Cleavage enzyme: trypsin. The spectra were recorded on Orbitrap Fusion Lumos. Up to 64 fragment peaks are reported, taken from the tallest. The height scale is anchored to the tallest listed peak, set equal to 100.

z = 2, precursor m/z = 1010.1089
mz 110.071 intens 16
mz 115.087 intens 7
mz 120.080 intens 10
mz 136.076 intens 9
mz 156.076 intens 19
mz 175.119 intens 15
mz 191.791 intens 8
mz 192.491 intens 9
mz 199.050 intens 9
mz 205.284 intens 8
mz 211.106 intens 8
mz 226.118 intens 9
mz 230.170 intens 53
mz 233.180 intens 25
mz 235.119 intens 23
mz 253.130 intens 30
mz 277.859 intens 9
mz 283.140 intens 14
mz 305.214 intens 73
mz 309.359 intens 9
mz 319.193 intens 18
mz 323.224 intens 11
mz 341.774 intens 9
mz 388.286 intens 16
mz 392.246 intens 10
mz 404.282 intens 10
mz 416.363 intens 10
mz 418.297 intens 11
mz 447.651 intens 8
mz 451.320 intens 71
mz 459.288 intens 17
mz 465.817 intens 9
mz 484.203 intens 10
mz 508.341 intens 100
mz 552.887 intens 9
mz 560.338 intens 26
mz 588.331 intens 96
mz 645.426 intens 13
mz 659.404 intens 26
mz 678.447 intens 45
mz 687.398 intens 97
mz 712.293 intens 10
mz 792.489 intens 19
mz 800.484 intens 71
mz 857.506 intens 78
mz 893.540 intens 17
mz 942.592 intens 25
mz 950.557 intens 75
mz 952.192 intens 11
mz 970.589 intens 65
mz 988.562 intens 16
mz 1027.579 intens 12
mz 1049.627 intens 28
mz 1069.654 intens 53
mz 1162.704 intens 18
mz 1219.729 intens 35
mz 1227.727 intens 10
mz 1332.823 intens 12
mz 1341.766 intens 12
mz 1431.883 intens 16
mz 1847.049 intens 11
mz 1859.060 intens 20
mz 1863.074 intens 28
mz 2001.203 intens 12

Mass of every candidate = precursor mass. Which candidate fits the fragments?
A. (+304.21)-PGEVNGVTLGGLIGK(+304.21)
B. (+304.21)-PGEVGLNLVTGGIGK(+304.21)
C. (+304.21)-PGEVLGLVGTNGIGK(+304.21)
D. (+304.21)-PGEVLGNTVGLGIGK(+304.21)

(+304.21)-PGEVLGLVGTNGIGK(+304.21) (C). Match counts for b and y ions: 7 for A, 11 for B, 20 for C and 13 for D.

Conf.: 99%
Fragment matches: 451.32 -> y1; 508.34 -> y2; 678.45 -> y4; 792.49 -> y5; 893.54 -> y6; 950.56 -> y7; 1049.63 -> y8; 1162.70 -> y9; 1219.73 -> y10; 1332.82 -> y11; 1431.88 -> y12; 459.29 -> b2; 588.33 -> b3; 687.40 -> b4; 800.48 -> b5; 857.51 -> b6; 970.59 -> b7; 1069.65 -> b8; 1227.73 -> b10; 1341.77 -> b11; 560.34 -> a3; 659.40 -> a4; 942.59 -> a7; 305.21 -> cleaved tag